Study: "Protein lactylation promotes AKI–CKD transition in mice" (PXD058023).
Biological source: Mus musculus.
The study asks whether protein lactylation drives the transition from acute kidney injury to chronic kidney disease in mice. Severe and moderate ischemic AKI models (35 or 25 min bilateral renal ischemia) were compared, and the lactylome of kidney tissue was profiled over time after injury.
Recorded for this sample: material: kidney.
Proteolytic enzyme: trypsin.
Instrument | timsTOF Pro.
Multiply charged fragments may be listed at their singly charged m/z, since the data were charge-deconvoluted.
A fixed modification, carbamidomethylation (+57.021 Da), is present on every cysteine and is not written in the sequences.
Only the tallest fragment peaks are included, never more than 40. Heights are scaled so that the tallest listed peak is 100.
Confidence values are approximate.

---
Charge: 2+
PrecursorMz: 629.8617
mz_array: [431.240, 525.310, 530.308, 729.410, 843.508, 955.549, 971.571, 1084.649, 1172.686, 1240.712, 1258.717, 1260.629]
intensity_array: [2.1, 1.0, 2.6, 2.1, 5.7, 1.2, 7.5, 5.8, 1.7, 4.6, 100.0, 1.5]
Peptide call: SSIQK(+86.04)VVFHK (very likely)
PTMs: hydroxyisobutyrylation on K5 | Molecular formula: C58H95N15O16 | Precursor mass error: +0.6 ppm | Explained intensity: 93% | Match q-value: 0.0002 | Order not fixed by the main ion series: K5-V6, F8-K10
Fragment annotation:
431.24  y3
530.31  y4
729.41  b6
843.51  y6
971.57  y7
1084.65  y8
1258.72  precursor